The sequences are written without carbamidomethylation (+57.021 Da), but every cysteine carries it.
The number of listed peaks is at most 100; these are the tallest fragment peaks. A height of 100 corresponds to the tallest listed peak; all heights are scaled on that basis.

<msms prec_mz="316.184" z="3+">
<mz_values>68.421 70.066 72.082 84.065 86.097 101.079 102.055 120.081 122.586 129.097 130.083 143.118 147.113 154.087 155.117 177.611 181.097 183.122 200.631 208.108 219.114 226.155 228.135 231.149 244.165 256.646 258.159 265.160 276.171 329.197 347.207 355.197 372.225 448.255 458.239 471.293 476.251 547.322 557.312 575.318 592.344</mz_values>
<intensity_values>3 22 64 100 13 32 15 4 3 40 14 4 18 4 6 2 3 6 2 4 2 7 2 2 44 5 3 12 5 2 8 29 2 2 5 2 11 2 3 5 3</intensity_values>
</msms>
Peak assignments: [(147.113, "y1"), (244.165, "y2"), (122.586, "y2^2"), (372.225, "y3"), (471.293, "y4"), (276.171, "b2"), (347.207, "b3"), (476.251, "b4"), (575.318, "b5"), (226.155, "y2-H2O"), (355.197, "y3-NH3"), (258.159, "b2-H2O"), (329.197, "b3-H2O"), (458.239, "b4-H2O"), (557.312, "b5-H2O"), (448.255, "a4"), (547.322, "a5"), (219.114, "internal FA"), (228.135, "internal VQ"), (70.066, "imm P"), (72.082, "imm V"), (102.055, "imm E"), (120.081, "imm F")]
Interpretation: KFAEVQPK (confidence 99%)
Mods: none
Formula: C44H71N11O12
Calculated monoisotopic mass: 945.5284 Da
Backbone bonds with an ion: 6 of 7
Precursor neutral mass: 945.530 Da

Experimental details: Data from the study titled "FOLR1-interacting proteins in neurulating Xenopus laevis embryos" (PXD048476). Taxonomy: Xenopus laevis. Peptides were generated by digestion with trypsin. Acquired on Q Exactive.